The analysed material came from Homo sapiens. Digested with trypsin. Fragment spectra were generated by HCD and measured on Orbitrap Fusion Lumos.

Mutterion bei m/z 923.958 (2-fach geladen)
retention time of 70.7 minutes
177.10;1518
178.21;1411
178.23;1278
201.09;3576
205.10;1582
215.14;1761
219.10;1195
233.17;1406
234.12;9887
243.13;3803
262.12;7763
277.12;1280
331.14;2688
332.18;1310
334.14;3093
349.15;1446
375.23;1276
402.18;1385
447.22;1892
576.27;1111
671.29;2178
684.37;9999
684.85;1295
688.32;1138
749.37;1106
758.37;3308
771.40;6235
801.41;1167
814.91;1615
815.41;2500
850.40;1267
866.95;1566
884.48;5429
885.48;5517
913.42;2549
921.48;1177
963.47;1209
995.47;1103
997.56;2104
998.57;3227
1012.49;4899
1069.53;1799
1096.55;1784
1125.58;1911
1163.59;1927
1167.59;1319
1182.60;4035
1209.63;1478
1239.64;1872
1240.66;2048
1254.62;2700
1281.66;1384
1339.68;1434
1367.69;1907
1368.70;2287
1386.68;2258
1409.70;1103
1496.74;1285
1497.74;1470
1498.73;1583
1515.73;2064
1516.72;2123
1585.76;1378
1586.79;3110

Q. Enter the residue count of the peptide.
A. Number of residues: 17.

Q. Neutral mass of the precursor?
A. The m/z less the proton mass (1.00728), all multiplied by 2, is 1845.901 Da.

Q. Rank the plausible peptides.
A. NFSAGGHK(+114.04)VGLGFELEA
Chance of being right: 99%
Could also be: nothing close

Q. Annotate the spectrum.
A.
234.12: a_2
262.12: b_2
1012.49: b_9
1182.60: b_11
243.13: int. EL
201.09: y_2-H2O
758.37: b_14^2+
334.14: int. GFE
331.14: b_3-H2O
913.42: b_8
815.41: b_15^2+ 13C
1368.70: b_13-H2O
1386.68: b_13
671.29: b_7
1516.72: b_14 13C
1515.73: b_14
447.22: int. LGFE
1239.64: b_12
1069.53: b_10
215.14: int. EL-CO
814.91: b_15^2+
1498.73: b_14-NH3
205.10: int. GF
177.10: int. GF-CO
1497.74: b_14-H2O
349.15: b_3
402.18: b_4-H2O
332.18: y_3
684.85: b_13-H2O^2+
277.12: int. FE
219.10: y_2
749.37: b_14-H2O^2+
995.47: b_9-NH3
1409.70: y_13-H2O

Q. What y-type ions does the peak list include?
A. y2 and y3.